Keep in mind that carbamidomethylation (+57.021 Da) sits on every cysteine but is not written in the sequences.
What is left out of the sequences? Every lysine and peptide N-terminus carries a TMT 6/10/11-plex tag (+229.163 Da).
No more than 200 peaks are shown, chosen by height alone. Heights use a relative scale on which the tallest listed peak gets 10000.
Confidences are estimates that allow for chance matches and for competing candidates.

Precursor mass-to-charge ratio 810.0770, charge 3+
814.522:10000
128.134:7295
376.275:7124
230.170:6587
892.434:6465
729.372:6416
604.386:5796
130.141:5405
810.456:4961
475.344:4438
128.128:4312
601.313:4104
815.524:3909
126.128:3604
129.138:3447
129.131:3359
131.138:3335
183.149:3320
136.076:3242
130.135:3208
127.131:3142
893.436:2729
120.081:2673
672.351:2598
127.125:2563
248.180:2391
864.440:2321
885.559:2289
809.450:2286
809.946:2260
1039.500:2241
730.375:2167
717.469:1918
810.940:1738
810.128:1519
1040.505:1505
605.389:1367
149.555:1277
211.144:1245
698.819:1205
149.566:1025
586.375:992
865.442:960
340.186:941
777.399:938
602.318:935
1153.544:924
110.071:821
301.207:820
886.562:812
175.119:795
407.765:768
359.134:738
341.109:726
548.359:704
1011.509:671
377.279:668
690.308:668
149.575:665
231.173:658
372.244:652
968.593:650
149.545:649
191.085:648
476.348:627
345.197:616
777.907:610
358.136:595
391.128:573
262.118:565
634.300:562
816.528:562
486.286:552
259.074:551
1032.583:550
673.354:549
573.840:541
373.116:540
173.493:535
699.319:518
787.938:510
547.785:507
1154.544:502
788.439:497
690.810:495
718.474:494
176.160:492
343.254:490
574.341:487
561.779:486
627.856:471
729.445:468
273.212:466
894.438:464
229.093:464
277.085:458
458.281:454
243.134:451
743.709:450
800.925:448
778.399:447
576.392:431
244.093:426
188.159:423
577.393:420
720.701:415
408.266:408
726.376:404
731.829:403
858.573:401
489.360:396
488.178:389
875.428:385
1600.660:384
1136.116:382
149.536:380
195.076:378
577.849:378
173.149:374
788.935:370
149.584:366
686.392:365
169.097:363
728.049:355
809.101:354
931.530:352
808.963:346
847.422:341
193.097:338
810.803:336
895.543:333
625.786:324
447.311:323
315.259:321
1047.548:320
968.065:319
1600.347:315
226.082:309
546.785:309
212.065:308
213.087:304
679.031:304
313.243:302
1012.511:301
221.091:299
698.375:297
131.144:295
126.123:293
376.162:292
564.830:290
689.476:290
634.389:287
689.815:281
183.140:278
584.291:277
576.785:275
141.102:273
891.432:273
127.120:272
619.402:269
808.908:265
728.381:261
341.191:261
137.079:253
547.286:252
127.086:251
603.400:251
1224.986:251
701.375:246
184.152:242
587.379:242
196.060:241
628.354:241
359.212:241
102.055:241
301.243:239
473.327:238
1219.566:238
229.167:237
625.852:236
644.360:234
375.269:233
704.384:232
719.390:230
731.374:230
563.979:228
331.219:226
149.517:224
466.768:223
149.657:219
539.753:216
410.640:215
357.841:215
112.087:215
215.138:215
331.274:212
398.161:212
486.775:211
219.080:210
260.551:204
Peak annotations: 376.275 [y(1) +K]; 475.344 [y(2) +V]; 604.386 [y(3) +E]; 717.469 [y(4) +I]; 814.522 [y(5) +P]; 407.765 [y(5)^2+]; 885.559 [y(6) +A]; 301.207 [b(1) +A]; 372.244 [b(2) +A]; 486.286 [b(3) +N]; 601.313 [b(4) +D]; 672.351 [b(5) +A]; 729.372 [b(6) +G]; 892.434 [b(7) +Y]; 1039.500 [b(8) +F]; 1153.544 [b(9) +N]; 586.375 [y(3)-H2O]; 968.593 [y(7)-CH4SO]; 584.291 [b(4)-NH3]; 273.212 [a(1)]; 644.360 [a(5)]; 701.375 [a(6)]; 864.440 [a(7)]; 1011.509 [a(8)]; 141.102 [internal-AP-CO]; 169.097 [internal-AP]; 183.149 [internal-PI-CO]; 191.085 [internal-M(+15.99)A-CO]; 193.097 [internal-GY-CO]; 211.144 [internal-PI]; 215.138 [internal-IE-CO]; 219.080 [internal-M(+15.99)A]; 221.091 [internal-GY]; 226.082 [internal-NE-H2O]; 229.093 [internal-NN]; 243.134 [internal-IE]; 244.093 [internal-NE]; 259.074 [internal-EM(+15.99)-H2O]; 262.118 [internal-FN]; 277.085 [internal-EM(+15.99)]; 340.186 [internal-PIE]; 358.136 [internal-NNE]; 373.116 [internal-NEM(+15.99)-H2O]; 376.162 [internal-FNN]; 391.128 [internal-NEM(+15.99)]; 102.055 [E immonium]; 120.081 [F immonium]; 136.076 [Y immonium]; 230.170 [intact tag]; 126.123 [reporter]; 126.128 [reporter]; 127.120 [reporter]; 127.125 [reporter]; 127.131 [reporter]; 128.128 [reporter]; 128.134 [reporter]; 129.131 [reporter]; 129.138 [reporter]; 130.135 [reporter]; 130.141 [reporter]; 131.138 [reporter]; 131.144 [reporter]; 137.079 [Y immonium M+1]; 184.152 [internal-PI-CO M+1]; 231.173 [intact tag M+1]; 341.191 [internal-PIE M+1]; 377.279 [y(1) M+1]; 408.266 [y(5)^2+ M+1]; 476.348 [y(2) M+1]; 587.379 [y(3)-H2O M+1]; 602.318 [b(4) M+1]; 605.389 [y(3) M+1]; 673.354 [b(5) M+1]; 718.474 [y(4) M+1]; 730.375 [b(6) M+1]; 731.374 [b(6) M+2]; 815.524 [y(5) M+1]; 816.528 [y(5) M+2]; 865.442 [a(7) M+1]; 886.562 [y(6) M+1]; 893.436 [b(7) M+1]; 894.438 [b(7) M+2]; 1012.511 [a(8) M+1]; 1040.505 [b(8) M+1]; 1154.544 [b(9) M+1]
ID: AANDAGYFNNEM(+15.99)APIEVK (prob. 99%)
PTMs: oxidation on M12 | Chemical formula: C101[13C]8H168N24[15N]2O34S | Theoretical neutral mass: 2427.2146 Da | Precursor error: -2.2 ppm | Explained intensity: 72% | Cleavages seen: 15 of 17 | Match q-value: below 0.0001 | Protein match: Acetyl-CoA acyltransferase 2 (ACAA2, A0A8D0NUH5) | Precursor neutral mass: 2427.209 Da | Order not fixed by the main ion series: N10-M12

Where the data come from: Species: Sus scrofa domesticus. Digestion enzyme: trypsin. Acquisition details: instrument Orbitrap Fusion, fragmentation HCD.